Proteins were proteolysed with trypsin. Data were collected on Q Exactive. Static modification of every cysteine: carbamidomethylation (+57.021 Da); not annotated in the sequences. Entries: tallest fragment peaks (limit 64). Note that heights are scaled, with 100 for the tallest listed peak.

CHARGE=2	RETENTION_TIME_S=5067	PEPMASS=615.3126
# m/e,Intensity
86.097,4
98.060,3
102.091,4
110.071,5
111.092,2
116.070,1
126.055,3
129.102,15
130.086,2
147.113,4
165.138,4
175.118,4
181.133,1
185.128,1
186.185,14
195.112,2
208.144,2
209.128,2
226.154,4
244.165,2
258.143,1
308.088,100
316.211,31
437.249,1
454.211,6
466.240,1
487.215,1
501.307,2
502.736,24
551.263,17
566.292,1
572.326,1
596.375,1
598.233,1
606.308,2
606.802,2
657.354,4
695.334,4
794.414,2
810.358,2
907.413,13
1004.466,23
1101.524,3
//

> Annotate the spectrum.
ion	m/z
y1 +R	175.118
y3 +YV	437.249
y4 +E	566.292
y5 +E	695.334
y6 +D	810.358
y7 +P	907.413
y7(2+)	454.211
y8 +P	1004.466
y8(2+)	502.736
y9 +P	1101.524
y9(2+)	551.263
b2 +KP	226.154
b2-H2O	208.144
b2-NH3	209.128
p-H2O(2+)	606.308
p-NH3(2+)	606.802

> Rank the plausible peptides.
KPPPDEEYVR
Confidence: 99%

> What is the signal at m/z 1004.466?
The identity of the m/z 1004.466 peak is y8: the last 8 residues (PPDEEYVR), charge 1+.

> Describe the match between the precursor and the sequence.
Theoretical m/z = 615.3117, thus error = +1.5 ppm.

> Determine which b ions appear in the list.
b2.